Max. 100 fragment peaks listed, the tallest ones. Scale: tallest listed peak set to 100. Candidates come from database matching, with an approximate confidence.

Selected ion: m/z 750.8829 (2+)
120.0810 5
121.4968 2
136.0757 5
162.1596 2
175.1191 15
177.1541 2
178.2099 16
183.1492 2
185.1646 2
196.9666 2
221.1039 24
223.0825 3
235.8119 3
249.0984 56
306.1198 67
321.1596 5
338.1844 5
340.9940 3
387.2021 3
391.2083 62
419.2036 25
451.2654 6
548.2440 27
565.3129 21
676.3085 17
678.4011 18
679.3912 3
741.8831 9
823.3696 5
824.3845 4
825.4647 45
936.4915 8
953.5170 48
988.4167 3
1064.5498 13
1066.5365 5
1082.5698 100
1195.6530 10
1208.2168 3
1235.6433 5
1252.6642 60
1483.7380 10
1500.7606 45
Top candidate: [Gln->pyro-Glu]-QHGIEQFINLYR
Match confidence: 0.99
PTMs: cyclisation to pyroglutamate on the N-terminus
Precursor error: -0.6 ppm
Share of listed intensity explained: 91%
Backbone bonds with an ion: 10 of 11
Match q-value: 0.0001
Protein match: Glutamate--cysteine ligase (LOC113492726, A0A7E5VCZ2)
Protein positions: 58-69
Species: Trichoplusia ni
Neutral mass: 1499.751 Da
Stretches of unproven order: Q1-H2
Fragment annotation: immonium F 120.0810; immonium Y 136.0757; y1 175.1191; a2 221.1039; b2 249.0984; b3 306.1198; y2-NH3 321.1596; y2 338.1844; a4 391.2083; b4 419.2036; y3 451.2654; b5 548.2440; y4 565.3129; b6 676.3085; y5 678.4011; precursor-H2O++ 741.8831; b7 823.3696; y6 825.4647; y7-NH3 936.4915; y7 953.5170; y8-H2O 1064.5498; y8 1082.5698; y9 1195.6530; y10-NH3 1235.6433; y10 1252.6642; precursor 1500.7606

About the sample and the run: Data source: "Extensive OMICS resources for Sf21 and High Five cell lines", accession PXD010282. The study's record names Spodoptera frugiperda and Trichoplusia ni. Conditions of this sample: strain: High Five; material: cells; extract: tryptic peptides, high pH reversed-phase prefractionated; method: MaxQuant Andromeda peak list, HCD FTMS. Cleaved with trypsin. Charge deconvolution was applied to those fragments whose charge was readable.